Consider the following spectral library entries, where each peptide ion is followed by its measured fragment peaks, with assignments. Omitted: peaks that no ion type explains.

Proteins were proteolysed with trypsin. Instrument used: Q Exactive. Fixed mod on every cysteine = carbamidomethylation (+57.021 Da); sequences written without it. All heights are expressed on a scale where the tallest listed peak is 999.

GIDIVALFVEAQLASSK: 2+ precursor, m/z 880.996
120.082 304 Imm-F
129.103 58 y1-H2O
130.087 56 y1-NH3
143.118 482 a2
147.113 109 y1
157.134 59 int AL-CO
171.113 485 b2
185.129 116 int AL
200.103 62 int AQ
201.124 367 int ID-CO
219.150 47 int FV-CO
229.119 309 int ID
234.144 106 y2
242.150 64 int QL
247.145 39 int FV
261.161 52 int LF
284.198 155 int IVA
286.141 999 b3
311.134 38 int EAQ-H2O
313.189 43 int AQL
321.177 213 y3
328.189 67 int DIV
329.147 104 int EAQ
332.198 77 int ALF
371.229 220 a4
376.185 55 int FVE
392.214 217 y4
399.225 368 b4
431.268 87 int VALF
447.221 48 int FVEA
505.300 291 y5
541.337 47 a6
569.332 93 b6
616.325 45 y6-NH3
704.391 272 y7
833.431 185 y8
932.508 224 y9
1079.566 329 y10
1192.661 125 y11
How sure: secure

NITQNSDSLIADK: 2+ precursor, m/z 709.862
101.071 25 Imm-Q
129.103 116 y1-H2O
130.087 53 y1-NH3
147.113 124 y1
183.114 179 int SL-H2O
200.140 999 a2
201.125 22 int SL
202.082 13 int NS
203.065 16 int SD
211.108 35 b2-NH3
215.140 16 int IT
228.135 183 b2
230.114 104 int TQ
244.130 11 y2-H2O
262.140 124 y2
290.100 12 int SDS
311.173 37 b3-H2O
329.182 42 b3
333.178 220 y3
344.157 27 int TQN
403.182 16 int SDSL
446.263 164 y4
559.343 58 y5
646.375 107 y6
761.400 27 y7
848.432 78 y8
945.457 23 y9-NH3
962.475 137 y9
1073.513 31 y10-NH3
1191.575 107 y11
How sure: secure

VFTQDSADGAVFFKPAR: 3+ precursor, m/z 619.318
101.071 19 Imm-Q
120.081 999 Imm-F
175.119 54 y1
219.150 190 a2
230.114 35 int TQ
244.094 47 int QD
247.144 48 b2
326.181 27 y3-NH3
330.183 22 b3-H2O
343.210 165 y3
471.304 45 y4
554.293 31 y10²⁺
765.439 171 y6
864.508 42 y7
992.560 100 y9
How sure: secure